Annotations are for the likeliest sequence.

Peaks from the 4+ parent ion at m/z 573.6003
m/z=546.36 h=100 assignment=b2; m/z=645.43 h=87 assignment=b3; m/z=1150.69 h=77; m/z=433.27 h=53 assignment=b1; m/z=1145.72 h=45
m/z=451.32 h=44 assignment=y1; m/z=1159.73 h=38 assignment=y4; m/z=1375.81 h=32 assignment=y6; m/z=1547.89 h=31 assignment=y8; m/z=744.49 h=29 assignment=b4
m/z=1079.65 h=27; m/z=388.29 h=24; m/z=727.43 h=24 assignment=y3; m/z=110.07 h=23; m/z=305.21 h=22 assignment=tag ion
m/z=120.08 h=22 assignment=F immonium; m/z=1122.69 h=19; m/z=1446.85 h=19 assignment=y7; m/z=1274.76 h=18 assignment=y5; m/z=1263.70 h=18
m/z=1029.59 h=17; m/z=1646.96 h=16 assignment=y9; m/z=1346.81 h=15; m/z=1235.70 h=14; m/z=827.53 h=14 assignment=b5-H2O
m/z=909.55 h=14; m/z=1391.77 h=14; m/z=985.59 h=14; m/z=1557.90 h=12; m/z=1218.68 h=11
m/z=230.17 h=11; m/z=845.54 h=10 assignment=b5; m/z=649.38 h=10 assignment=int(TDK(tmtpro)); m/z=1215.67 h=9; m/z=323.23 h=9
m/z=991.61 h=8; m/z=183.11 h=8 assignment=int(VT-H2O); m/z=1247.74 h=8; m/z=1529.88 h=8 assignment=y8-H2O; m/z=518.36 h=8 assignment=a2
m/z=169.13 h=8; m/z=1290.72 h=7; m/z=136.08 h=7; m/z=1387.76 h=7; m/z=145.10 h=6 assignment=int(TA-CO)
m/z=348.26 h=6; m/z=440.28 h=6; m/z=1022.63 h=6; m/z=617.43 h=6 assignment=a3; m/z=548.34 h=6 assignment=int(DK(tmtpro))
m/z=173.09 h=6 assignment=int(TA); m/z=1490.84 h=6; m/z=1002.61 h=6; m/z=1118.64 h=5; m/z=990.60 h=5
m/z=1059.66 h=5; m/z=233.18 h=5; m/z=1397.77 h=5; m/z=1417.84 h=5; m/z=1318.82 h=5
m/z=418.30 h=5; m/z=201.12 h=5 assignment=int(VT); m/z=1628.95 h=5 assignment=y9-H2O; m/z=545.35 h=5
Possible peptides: {"(tmtpro)-QLVVTATDK(tmtpro)FEK(tmtpro)": "99%"}
Molecular formula: C86[13C]21H178N18[15N]6O29 | Calculated mass: 2290.3718 Da | Error: +0.1 ppm | Explained intensity: 56% | Bond coverage: 10 of 11 | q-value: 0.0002 | From protein: Rho GTPase-activating protein 5 (Arhgap5, A6HBI5) | Protein positions: 267-278 | Protein's organism: Rattus norvegicus

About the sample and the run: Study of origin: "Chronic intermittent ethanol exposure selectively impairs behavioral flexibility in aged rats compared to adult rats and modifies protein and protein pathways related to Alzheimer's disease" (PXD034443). Source organism: Rattus norvegicus. Sample details: material: hippocampus; time: young adult (8 weeks old at start); tmt mix: ethanol gavage and water gavage rats; fraction: 12. The proteins were cleaved with trypsin. Tandem mass spectra were obtained on Q Exactive HF.